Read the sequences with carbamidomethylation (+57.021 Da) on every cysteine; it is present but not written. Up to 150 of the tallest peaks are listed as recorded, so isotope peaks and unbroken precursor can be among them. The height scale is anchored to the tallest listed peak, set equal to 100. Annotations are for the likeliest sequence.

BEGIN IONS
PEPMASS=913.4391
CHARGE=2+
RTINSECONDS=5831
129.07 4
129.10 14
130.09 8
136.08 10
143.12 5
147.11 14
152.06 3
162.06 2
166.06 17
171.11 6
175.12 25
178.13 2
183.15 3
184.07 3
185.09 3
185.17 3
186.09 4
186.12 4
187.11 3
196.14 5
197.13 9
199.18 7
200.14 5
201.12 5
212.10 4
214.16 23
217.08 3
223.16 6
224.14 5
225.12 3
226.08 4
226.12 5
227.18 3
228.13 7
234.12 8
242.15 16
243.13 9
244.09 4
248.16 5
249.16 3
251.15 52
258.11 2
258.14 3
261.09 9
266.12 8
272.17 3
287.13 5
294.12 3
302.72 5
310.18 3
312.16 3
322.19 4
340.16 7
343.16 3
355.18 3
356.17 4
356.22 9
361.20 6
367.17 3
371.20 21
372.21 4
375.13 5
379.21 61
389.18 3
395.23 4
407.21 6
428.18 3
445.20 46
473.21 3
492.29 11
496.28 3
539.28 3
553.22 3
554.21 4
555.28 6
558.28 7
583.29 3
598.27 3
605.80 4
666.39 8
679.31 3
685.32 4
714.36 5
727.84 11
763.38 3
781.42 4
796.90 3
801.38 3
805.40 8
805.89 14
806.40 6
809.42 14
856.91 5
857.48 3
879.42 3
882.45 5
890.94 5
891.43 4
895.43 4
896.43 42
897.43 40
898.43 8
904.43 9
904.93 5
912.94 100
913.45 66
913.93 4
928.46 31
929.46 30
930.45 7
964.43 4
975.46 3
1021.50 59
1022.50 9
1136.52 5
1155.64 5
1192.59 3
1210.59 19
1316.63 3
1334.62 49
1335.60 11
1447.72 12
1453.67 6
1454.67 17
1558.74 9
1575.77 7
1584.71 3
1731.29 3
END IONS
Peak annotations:
- 147.11: y1
- 248.16: y2
- 395.23: y3
- 496.28: y4
- 666.39: y6
- 781.42: y7
- 882.45: y8
- 1210.59: y12
- 605.80: y12^2
- 1453.67: y14
- 1584.71: y15
- 242.15: b2
- 129.10: y1-H2O
- 130.09: y1-NH3
- 1192.59: y12-H2O
- 224.14: b2-H2O
- 225.12: b2-NH3
- 355.18: b3-H2O
- 356.17: b3-NH3
- 598.27: b5-H2O
- 214.16: a2
- 904.43: parent-H2O^2
- 904.93: parent-H2O^2 isotope
Peptide call: QIMENPSGSTN[Deamidated]GLTFTK
Match confidence: very strong, 98%
PTMs: deamidation on N11 | Calculated mass: 1824.8564 Da | Explained intensity: 13% | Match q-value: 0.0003 | Precursor neutral mass: 1824.864 Da | Order taken from the database: Q1-I2, E4-N5, P6-S9, G12-L13

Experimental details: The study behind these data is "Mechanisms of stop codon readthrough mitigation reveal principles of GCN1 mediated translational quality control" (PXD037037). The study covers Caenorhabditis elegans and Homo sapiens. The protease used was trypsin. MS instrument: Q Exactive HF | fragmentation: HCD.